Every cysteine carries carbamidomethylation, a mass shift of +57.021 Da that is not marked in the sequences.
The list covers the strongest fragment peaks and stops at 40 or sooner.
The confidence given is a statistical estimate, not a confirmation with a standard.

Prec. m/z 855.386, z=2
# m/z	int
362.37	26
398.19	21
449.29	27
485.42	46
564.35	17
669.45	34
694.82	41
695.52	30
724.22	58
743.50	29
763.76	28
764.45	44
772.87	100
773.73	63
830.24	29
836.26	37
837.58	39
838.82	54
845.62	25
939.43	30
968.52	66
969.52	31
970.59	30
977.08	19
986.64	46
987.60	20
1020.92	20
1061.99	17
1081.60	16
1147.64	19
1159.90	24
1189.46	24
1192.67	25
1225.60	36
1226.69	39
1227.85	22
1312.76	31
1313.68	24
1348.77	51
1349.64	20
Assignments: y3 +PVF (362.37) | y4 +S (449.29) | y5 +D (564.35) | y8 +PFC (968.52) | y10 +PC (1225.60) | y11 +S (1312.76) | b4 (485.42) | b8 (986.64) | b11 +CDS (1348.77) | y8 iso1 (969.52) | b8 iso1 (987.60) | y11 iso1 (1313.68) | b11 iso1 (1349.64)
Suggested sequence: [+43.0058]-LLQSPCPFCDSPVF
Confidence: more likely than not
Also possible: none in contention
Neutral mass: 1708.757 Da

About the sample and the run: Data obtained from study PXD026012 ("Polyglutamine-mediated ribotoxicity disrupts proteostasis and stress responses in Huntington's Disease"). The study's record names Homo sapiens and Mus musculus. Sample details: method: CID, ion trap MS/MS peak list (MaxQuant). Peptides were produced with trypsin as the protease. Fragment m/z values are accurate only to about 0.5.